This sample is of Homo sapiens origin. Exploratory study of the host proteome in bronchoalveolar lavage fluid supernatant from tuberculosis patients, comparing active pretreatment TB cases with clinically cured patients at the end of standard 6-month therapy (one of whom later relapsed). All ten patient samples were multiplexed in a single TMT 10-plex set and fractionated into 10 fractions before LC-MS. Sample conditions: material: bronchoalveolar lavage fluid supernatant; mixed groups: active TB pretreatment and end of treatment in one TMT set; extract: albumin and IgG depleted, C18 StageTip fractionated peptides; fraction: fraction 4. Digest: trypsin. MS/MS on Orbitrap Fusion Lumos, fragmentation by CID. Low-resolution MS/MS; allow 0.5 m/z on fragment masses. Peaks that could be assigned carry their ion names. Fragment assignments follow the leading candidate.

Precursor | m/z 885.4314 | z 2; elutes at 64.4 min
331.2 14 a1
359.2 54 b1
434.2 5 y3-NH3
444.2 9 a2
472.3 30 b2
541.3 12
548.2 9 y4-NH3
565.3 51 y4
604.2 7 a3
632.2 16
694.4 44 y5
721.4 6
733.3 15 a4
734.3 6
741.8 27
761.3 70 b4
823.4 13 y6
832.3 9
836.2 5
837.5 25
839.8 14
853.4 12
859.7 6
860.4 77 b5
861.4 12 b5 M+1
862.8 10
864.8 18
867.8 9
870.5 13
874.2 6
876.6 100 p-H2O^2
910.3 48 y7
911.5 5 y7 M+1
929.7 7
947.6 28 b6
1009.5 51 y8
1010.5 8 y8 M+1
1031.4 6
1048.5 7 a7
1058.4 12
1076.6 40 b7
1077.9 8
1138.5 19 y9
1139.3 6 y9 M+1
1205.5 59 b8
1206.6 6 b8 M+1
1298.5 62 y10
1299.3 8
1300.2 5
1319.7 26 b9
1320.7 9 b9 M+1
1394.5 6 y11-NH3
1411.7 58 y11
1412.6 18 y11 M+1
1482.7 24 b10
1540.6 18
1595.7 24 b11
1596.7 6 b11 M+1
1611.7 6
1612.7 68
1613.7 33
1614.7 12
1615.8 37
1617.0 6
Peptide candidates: {"[+229.1629]-EIC[+57.0215]EVSEENYIR": "99%"}
Modifications: a TMT 6/10/11-plex tag on the N-terminus and carbamidomethylation on C3
Theoretical neutral mass: 1768.8505 Da
Precursor error: -1.2 ppm
Explained intensity: 71%
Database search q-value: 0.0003
Source protein: Transcobalamin-1 (TCN1, P20061)
Protein positions: 24-35
Neutral mass: 1768.848 Da
Stretches of unproven order: none